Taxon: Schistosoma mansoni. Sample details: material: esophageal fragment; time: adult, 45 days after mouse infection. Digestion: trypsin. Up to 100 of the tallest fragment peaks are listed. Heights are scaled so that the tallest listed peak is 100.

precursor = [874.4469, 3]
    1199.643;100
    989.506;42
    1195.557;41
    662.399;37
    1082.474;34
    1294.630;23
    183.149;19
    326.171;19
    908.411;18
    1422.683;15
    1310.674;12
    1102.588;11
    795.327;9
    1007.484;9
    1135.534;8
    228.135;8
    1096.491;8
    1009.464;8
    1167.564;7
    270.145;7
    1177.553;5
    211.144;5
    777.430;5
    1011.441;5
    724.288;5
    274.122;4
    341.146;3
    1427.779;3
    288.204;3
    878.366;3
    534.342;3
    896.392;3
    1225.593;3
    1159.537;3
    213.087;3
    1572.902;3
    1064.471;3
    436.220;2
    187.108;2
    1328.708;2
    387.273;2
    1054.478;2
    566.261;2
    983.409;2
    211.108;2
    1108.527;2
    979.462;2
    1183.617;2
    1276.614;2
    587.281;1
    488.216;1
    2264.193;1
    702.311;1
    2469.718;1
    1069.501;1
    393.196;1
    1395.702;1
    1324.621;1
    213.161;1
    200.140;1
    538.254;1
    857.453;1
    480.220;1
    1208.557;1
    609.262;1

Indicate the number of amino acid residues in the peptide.
24 amino acid residues.

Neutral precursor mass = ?
2620.319 Da, from (m/z − 1.00728) × 3.

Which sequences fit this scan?
  VSTPSGTHEDAIVQPIDPDQFVIR, 99%

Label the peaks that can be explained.
183.149: internal-PI-CO; 187.108: b2; 200.140: internal-VQ-CO; 211.144: internal-PI; 213.087: internal-DP; 213.161: internal-IV; 228.135: internal-VQ; 270.145: b3-H2O; 288.204: y2; 326.171: internal-PID; 341.146: internal-PDQ; 387.273: y3; 480.220: internal-PSGTH; 488.216: internal-PDQF; 534.342: y4; 538.254: internal-PIDPD; 587.281: internal-PDQFV; 609.262: internal-PSGTHE; 662.399: y5; 777.430: y6; 857.453: y7-NH3; 989.506: y8; 1011.441: b10; 1054.478: a11; 1064.471: b11-H2O; 1082.474: b11; 1102.588: y9; 1167.564: b22²⁺; 1177.553: b12-H2O; 1195.557: b12; 1199.643: y10; 1276.614: b13-H2O; 1294.630: b13; 1310.674: y11-NH3; 1422.683: b14

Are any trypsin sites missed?
The peptide contains none.

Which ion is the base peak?
The ion y10 gives the peak at m/z 1199.643; it corresponds to the last 10 residues (PIDPDQFVIR), charge 1+.